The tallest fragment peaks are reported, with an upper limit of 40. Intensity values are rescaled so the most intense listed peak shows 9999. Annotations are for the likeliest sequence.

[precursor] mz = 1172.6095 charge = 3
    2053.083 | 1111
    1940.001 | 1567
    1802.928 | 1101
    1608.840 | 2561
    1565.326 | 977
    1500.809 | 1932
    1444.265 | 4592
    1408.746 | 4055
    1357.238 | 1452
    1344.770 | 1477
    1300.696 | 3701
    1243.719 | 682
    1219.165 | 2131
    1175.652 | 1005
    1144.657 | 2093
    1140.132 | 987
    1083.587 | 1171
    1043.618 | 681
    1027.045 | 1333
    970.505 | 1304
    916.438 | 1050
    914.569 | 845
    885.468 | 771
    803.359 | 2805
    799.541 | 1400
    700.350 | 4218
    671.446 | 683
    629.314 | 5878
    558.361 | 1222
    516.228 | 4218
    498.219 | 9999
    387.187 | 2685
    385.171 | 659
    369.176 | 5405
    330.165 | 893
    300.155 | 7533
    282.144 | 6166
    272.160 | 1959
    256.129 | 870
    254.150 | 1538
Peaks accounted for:
ion	m/z
b5-H2O	498.219
b3	300.155
b3-H2O	282.144
b6	629.314
b4-H2O	369.176
y26²⁺	1444.265
b5	516.228
b7	700.350
y25²⁺	1408.746
y23²⁺	1300.696
b8	803.359
b4	387.187
y29²⁺	1608.840
y22²⁺	1219.165
y10	1144.657
a3	272.160
y27²⁺	1500.809
y17	1940.001
y12	1344.770
y24²⁺	1357.238
y7	799.541
y18²⁺	1027.045
y17²⁺	970.505
y5	558.361
y19²⁺	1083.587
y18	2053.083
y16	1802.928
b9	916.438
y21²⁺	1175.652
y20²⁺	1140.132
y28²⁺	1565.326
internal-SEL	330.165
y8	914.569
y6	671.446
y11	1243.719
y9	1043.618
Possible peptides:
1. [Acetyl]-ASVSELACIYSALILHDDEVTVTEDKINALIK (99%)
Mods: acetylation on the N-terminus
Elemental formula: C155H255N37O53S
Cleavages seen: 22 of 31
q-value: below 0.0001
Protein match: Large ribosomal subunit protein P1 (RPLP1, P05386)
Protein positions: 2-33
Observed mass: 3514.807 Da

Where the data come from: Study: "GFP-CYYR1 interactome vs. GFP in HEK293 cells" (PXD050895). Organism: Homo sapiens. Sample conditions: strain: HEK293; material: cell lysate; extract: GFP-Trap affinity pull-down. Peptides were generated by digestion with trypsin. These are HCD spectra acquired on Q Exactive HF-X.